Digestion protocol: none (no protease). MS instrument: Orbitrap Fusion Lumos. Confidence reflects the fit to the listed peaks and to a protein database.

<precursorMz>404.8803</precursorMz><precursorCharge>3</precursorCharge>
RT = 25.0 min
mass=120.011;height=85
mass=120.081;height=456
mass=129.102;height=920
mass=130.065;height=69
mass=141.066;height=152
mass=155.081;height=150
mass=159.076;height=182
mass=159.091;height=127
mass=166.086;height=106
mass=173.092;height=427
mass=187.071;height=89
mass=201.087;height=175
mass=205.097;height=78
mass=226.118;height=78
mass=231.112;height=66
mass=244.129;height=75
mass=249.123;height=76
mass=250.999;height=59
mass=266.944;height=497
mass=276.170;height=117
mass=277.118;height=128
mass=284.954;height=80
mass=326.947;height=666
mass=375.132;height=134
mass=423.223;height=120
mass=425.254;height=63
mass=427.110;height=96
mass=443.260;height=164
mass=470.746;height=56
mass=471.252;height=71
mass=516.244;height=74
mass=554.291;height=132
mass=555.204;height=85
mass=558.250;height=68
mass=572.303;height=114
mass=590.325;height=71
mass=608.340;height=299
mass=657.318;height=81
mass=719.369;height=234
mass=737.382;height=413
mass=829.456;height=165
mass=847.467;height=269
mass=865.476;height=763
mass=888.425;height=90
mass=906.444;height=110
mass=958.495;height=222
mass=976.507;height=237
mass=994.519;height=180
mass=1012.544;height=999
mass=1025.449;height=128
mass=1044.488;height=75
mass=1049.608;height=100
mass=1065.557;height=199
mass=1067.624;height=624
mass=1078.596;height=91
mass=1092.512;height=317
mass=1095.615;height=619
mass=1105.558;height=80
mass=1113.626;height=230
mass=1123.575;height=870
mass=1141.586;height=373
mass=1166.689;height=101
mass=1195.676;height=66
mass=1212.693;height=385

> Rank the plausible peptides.
AEFKEGKKEF [99%]

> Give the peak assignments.
y1 (166.086); y3 (423.223); y5 (608.340); y6 (737.382); y7 (865.476); y8 (1012.544); y9 (1141.586); b2 (201.087); y2-H2O (277.118); y5-H2O (590.325); y6-H2O (719.369); y7-H2O (847.467); y9-H2O (1123.575); a2 (173.092); int(EG-CO) (159.076); int(EG) (187.071); int(FK) (276.170); int(KEGK) (443.260); immonium F (120.081)

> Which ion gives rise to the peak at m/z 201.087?
At m/z 201.087 the ion is b2, which denotes the first 2 residues (AE), charge 1+.

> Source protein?
Cullin-4A (CUL4A, Q13619), residues 580 to 589.

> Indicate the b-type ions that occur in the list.
b2.